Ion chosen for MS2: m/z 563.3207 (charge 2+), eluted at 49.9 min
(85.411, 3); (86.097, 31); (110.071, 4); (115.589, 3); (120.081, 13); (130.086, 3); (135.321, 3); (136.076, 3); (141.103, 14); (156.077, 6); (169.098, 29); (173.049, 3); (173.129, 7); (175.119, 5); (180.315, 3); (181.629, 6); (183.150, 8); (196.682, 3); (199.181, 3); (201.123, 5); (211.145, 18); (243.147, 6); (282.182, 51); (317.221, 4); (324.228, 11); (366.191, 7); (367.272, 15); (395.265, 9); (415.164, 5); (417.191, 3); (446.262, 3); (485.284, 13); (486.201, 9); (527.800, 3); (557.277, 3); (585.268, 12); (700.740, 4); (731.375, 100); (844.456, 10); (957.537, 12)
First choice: APLIPGMEAVK
Estimated probability: 99%
Could also be: none in contention
Modified residues: none
Monoisotopic mass: 1124.6264 Da
Matched intensity: 79%
Bond coverage: 6 of 10
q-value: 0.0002
Neutral mass: 1124.627 Da
Order taken from the database: P5-M7, A9-K11
Fragment annotation:
* 731.375 = y7
* 282.182 = b3
* 86.097 = imm(L/I)
* 169.098 = b2
* 211.145 = internal-PL
* 367.272 = a4
* 141.103 = a2
* 957.537 = y9
* 585.268 = internal-PGMEAV
* 324.228 = internal-PLI
* 844.456 = y8
* 395.265 = b4
* 486.201 = internal-PGMEA
* 183.150 = internal-PL-CO
* 366.191 = y7(2+)
* 415.164 = internal-PGME
* 317.221 = y3
* 446.262 = y4
* 527.800 = y10(2+)
* 130.086 = y1-NH3

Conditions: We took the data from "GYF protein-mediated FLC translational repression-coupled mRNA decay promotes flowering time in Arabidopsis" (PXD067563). The sample comes from Arabidopsis thaliana. Experimental condition: material: seedlings; time: 1 week old; genotype: gyf-1 complemented with pGYF1-GYF1-GFP; treatment: GFP-Trap pull-down; extract: GFP-Trap immunoprecipitate, on-bead digest. Enzyme used for proteolysis: trypsin. Acquired on Orbitrap Eclipse with HCD.